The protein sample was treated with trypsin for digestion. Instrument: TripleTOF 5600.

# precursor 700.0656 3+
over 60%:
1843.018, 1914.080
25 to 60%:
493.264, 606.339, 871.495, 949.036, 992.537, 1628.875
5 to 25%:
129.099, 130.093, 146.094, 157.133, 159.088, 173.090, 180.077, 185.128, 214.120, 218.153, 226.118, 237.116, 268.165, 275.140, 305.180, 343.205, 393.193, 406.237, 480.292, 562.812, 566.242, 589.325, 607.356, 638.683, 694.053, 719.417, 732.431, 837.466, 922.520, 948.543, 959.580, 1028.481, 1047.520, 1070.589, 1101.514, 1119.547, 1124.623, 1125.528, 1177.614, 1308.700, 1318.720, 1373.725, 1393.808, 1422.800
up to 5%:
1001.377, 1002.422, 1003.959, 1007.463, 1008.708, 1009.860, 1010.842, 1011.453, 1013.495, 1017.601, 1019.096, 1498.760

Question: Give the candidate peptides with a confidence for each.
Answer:
  ALATIVRPHFSWILSTSAK (prob. 99%)

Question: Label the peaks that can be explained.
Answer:
* 1914.080 = y17
* 1843.018 = y16
* 1628.875 = y14
* 606.339 = y6
* 493.264 = y5
* 871.495 = y15++
* 992.537 = y9
* 949.036 = y17-NH3++
* 1373.725 = y12
* 157.133 = a2
* 305.180 = y3
* 185.128 = b2
* 719.417 = y7
* 218.153 = y2
* 406.237 = y4
* 480.292 = b9++
* 589.325 = y6-NH3
* 694.053 = prec-H2O+++
* 959.580 = b9
* 948.543 = y17-H2O++